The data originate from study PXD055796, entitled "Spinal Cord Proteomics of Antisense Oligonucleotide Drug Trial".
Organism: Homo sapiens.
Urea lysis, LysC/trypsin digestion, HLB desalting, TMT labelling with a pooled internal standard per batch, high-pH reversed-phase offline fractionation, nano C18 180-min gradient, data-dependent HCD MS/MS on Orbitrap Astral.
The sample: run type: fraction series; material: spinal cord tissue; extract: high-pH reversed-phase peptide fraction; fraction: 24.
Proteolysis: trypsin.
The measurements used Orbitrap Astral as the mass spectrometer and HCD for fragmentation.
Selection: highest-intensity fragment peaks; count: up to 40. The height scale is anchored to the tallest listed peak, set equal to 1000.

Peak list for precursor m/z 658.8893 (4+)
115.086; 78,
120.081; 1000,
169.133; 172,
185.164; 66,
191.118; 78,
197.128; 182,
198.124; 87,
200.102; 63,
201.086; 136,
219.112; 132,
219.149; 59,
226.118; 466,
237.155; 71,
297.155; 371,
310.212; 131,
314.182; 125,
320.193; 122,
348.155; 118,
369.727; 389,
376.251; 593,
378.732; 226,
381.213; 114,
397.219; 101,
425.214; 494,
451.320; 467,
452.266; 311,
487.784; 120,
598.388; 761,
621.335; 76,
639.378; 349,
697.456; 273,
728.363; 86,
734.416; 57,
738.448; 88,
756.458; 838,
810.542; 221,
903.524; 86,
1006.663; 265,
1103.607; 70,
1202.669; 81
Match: (+304.21)-APPSVFAEVPQAQPVLVFK(+304.21)
Match confidence: secure, 99%
PTMs: a TMTpro tag on the N-terminus and a TMTpro tag on K19; Molecular formula: C113[13C]14H200N24[15N]4O31; Precursor error: -0.2 ppm; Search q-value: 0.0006; Organism: Homo sapiens; Order taken from the database: P2-V5, A7-E8, P10-Q13, P14-V15
Peak annotations: 120.081 (immonium F) | 169.133 (internal VP-28) | 191.118 (internal FA-28) | 197.128 (internal VP) | 198.124 (internal PQ-28) | 200.102 (internal QA) | 201.086 (internal AE) | 219.112 (internal FA) | 226.118 (internal PQ) | 297.155 (internal PQA) | 310.212 (internal PVL) | 348.155 (internal FAE) | 376.251 (b1) | 381.213 (internal PPSV) | 425.214 (internal PQAQ) | 451.320 (y1) | 598.388 (y2) | 621.335 (internal PQAQPV) | 639.378 (b4-18) | 697.456 (y3) | 738.448 (b5-18) | 756.458 (b5) | 810.542 (y4) | 903.524 (b6) | 1006.663 (y6) | 1103.607 (b8) | 1202.669 (b9)